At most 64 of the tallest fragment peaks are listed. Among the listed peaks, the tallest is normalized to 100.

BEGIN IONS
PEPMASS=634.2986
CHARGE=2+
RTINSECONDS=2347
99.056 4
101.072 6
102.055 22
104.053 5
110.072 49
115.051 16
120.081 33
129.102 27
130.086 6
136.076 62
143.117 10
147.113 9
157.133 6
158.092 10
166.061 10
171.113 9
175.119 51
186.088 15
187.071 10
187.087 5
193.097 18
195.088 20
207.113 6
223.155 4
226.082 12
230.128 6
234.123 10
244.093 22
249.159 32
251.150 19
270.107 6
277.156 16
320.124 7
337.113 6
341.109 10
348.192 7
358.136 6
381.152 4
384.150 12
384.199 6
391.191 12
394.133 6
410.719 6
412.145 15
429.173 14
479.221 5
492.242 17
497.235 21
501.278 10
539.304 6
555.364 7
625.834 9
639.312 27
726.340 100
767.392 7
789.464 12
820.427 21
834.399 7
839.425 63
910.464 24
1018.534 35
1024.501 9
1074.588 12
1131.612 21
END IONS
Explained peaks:
102.055,immonium E
115.051,b2
120.081,immonium F
158.092,y1-NH3
175.119,y1
186.088,internal NA
187.071,internal GE
226.082,b3-H2O
244.093,b3
341.109,b4-NH3
348.192,internal LSF
358.136,b4
391.191,y3
412.145,b5-NH3
429.173,b5
492.242,y4
639.312,y5
726.340,y6
839.425,y7
910.464,y8
1024.501,y9
Candidates:
  GGENALSFTSER - almost certain
PTMs: none | Error: -1.1 ppm | Bonds covered: 9 of 11 | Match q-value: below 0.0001 | Protein match: Aspartate kinase/homoserine dehydrogenase (MXAN_2278, Q1DA24) | Location: 773-784 | Protein's organism: Myxococcus xanthus | Observed mass: 1266.583 Da | Residues the ladder does not order: S10-E11
Looks chimeric with: HGGEVAYPVALR/2 at m/z 634.84, with b2 195.088, b4 381.152, y5 555.364, y7 789.464, y10 1074.588, y11 1131.612

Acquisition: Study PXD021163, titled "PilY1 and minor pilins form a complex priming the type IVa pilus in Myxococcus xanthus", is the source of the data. Sample from Myxococcus xanthus DK 1622. The sample: strain: DK1622 derivative. The digestion used trypsin. Spectra from Q Exactive.